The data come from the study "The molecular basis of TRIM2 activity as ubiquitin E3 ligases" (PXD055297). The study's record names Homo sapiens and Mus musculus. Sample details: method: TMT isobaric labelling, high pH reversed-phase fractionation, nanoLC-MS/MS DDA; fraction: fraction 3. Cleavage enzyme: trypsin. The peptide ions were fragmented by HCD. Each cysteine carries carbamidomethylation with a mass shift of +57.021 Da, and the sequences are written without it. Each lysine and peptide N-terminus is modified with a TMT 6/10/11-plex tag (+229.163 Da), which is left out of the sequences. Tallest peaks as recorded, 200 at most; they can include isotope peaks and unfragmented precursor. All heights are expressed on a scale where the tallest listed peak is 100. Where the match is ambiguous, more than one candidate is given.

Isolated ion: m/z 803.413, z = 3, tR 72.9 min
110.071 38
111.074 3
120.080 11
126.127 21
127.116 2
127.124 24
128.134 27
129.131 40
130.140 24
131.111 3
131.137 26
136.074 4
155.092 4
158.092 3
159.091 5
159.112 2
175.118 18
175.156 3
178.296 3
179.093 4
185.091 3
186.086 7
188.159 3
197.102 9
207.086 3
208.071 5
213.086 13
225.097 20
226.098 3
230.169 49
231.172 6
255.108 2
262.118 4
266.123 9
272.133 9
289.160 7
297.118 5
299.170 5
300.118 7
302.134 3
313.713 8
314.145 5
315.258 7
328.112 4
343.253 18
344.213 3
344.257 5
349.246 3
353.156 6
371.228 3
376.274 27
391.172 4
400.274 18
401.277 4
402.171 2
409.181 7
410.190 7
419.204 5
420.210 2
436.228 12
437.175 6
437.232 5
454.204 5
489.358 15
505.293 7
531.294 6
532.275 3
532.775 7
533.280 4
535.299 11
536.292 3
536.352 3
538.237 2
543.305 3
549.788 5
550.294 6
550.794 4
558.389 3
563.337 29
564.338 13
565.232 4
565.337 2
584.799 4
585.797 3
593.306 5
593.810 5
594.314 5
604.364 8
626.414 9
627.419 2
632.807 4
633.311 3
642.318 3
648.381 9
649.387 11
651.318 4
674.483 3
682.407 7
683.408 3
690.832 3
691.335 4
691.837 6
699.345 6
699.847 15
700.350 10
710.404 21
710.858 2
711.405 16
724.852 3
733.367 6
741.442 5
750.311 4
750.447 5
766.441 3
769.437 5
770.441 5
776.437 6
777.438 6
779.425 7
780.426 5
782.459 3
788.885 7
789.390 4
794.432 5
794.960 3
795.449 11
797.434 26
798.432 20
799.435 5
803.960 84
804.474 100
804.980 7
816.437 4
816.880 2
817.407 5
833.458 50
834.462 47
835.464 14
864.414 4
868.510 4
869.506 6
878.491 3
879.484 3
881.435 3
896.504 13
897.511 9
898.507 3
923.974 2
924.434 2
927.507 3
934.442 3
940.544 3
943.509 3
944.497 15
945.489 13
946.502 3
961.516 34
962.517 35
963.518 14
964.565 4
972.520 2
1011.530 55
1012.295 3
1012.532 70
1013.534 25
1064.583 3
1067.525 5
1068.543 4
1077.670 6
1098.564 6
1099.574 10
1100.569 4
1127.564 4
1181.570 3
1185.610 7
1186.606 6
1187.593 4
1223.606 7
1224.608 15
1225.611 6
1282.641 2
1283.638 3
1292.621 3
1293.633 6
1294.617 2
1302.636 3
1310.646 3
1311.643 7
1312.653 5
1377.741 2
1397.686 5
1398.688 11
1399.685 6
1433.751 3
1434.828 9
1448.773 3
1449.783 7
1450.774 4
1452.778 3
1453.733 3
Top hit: LGYFSVDPDSHQGQIVFNR
Conf.: 99%
Mods: only the fixed ones | Chemical formula: C106[13C]4H163N28[15N]O32 | Calculated mass: 2407.2123 Da | Backbone bonds with an ion: 17 of 18 | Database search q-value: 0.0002 | Source protein: Glutamine--tRNA ligase (Qars1, Q8BML9) | Position in protein: 746-764 | Protein's organism: Mus musculus | Measured neutral mass: 2407.217 Da | Stretches of unproven order: P8-D9
Assigned peaks: 175.118 = y1+; 289.160 = y2+; 436.228 = y3+; 535.299 = y4+; 648.381 = y5+; 776.437 = y6+; 833.458 = y7+; 961.516 = y8+; 549.788 = y9++; 1185.610 = y10+; 593.306 = y10++; 1397.686 = y12+; 699.345 = y12++; 343.253 = b1+; 400.274 = b2+; 563.337 = b3+; 710.404 = b4+; 797.434 = b5+; 896.504 = b6+; 1011.530 = b7+; 1223.606 = b9+; 1310.646 = b10+; 158.092 = y1-NH3+; 272.133 = y2-NH3+; 419.204 = y3-NH3+; 816.437 = y7-NH3+; 944.497 = y8-NH3+; 584.799 = y10-NH3++; 690.832 = y12-NH3++; 779.425 = b5-H2O+; 878.491 = b6-H2O+; 1292.621 = b10-H2O+; 315.258 = a1+; 682.407 = a4+; 769.437 = a5+; 868.510 = a6+; 1282.641 = a10+; 185.091 = int. DP-CO; 186.086 = int. QG; 197.102 = int. SH-CO; 207.086 = int. SH-H2O; 213.086 = int. DP; 225.097 = int. SH; 262.118 = int. FN; 266.123 = int. HQ; 299.170 = int. GQI; 300.118 = int. PDS; 302.134 = int. SVD; 314.145 = int. QGQ; 328.112 = int. DPD; 353.156 = int. SHQ; 437.175 = int. PDSH; 565.232 = int. PDSHQ; 110.071 = imm H; 120.080 = imm F; 136.074 = imm Y; 230.169 = tag ion; 126.127 = reporter; 127.124 = reporter; 128.134 = reporter; 129.131 = reporter; 130.140 = reporter; 131.137 = reporter; 111.074 = imm H 13C; 226.098 = int. SH 13C; 231.172 = tag ion 13C; 344.257 = b1+ 13C; 401.277 = b2+ 13C; 420.210 = y3-NH3+ 13C; 437.232 = y3+ 13C; 550.294 = y9++ 13C; 550.794 = y9++ 13C2; 564.338 = b3+ 13C; 565.337 = b3+ 13C2; 593.810 = y10++ 13C; 594.314 = y10++ 13C2; 683.408 = a4+ 13C; 691.335 = y12-NH3++ 13C; 691.837 = y12-NH3++ 13C2; 711.405 = b4+ 13C; 780.426 = b5-H2O+ 13C; 798.432 = b5+ 13C; 799.435 = b5+ 13C2; 834.462 = y7+ 13C; 835.464 = y7+ 13C2; 897.511 = b6+ 13C; 898.507 = b6+ 13C2; 962.517 = y8+ 13C; 963.518 = y8+ 13C2; 1012.532 = b7+ 13C; 1013.534 = b7+ 13C2; 1186.606 = y10+ 13C; 1283.638 = a10+ 13C